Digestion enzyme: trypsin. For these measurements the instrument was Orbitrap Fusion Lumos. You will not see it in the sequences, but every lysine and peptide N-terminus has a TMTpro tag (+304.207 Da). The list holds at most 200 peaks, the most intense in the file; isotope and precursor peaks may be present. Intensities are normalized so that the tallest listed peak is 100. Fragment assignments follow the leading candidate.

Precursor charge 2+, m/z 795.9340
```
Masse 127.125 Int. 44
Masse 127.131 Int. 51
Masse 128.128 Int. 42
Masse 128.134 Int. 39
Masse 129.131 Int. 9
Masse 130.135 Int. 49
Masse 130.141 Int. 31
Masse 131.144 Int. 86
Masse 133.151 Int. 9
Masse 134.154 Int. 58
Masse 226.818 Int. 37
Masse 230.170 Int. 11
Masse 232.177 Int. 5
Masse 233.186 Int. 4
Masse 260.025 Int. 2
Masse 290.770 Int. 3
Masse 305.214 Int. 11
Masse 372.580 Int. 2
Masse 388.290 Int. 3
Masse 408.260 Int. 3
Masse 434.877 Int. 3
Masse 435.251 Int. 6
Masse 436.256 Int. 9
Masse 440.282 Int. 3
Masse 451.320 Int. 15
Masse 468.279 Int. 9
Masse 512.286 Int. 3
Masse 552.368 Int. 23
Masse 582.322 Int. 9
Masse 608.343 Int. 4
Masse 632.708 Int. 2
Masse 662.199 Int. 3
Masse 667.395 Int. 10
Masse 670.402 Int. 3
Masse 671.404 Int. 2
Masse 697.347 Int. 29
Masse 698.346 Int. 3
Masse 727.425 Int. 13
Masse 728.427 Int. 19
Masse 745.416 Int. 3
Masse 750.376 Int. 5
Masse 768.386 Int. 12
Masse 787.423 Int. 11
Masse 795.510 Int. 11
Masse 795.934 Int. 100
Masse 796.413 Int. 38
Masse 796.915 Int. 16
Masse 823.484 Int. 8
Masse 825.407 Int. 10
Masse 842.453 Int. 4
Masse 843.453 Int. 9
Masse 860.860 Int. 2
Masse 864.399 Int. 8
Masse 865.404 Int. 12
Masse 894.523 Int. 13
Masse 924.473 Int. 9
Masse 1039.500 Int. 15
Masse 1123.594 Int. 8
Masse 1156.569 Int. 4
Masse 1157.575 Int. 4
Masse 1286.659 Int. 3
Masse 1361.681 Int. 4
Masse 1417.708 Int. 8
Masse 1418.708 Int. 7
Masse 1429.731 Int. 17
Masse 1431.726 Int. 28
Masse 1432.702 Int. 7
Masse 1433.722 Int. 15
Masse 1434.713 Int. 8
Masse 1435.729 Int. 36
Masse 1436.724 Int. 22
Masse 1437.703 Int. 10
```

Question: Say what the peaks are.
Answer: tag reporter at 127.125, tag reporter at 127.131, tag reporter at 128.128, tag reporter at 128.134, tag reporter at 129.131, tag reporter at 130.135, tag reporter at 130.141, tag reporter at 131.144, tag reporter at 133.151, tag reporter at 134.154, intact tag at 305.214, a1 at 440.282, y1 at 451.320, b1 at 468.279, y2 at 552.368, b2 at 582.322, y3 at 667.395, b3 at 697.347, b3 isotope at 698.346, b4-H2O at 750.376, b4 at 768.386, parent-NH3++ at 787.423, parent++ at 795.934, y5 at 823.484, b5 at 825.407, y6 at 894.523, b6 at 924.473, b7 at 1039.500, y8 at 1123.594

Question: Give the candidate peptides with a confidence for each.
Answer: YNDAGVDTK
Conf.: near certain, 99%

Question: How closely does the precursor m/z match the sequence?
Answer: Computed m/z 795.9346, giving -0.7 ppm error.

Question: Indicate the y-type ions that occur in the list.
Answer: y1, y2, y3, y5, y6 and y8.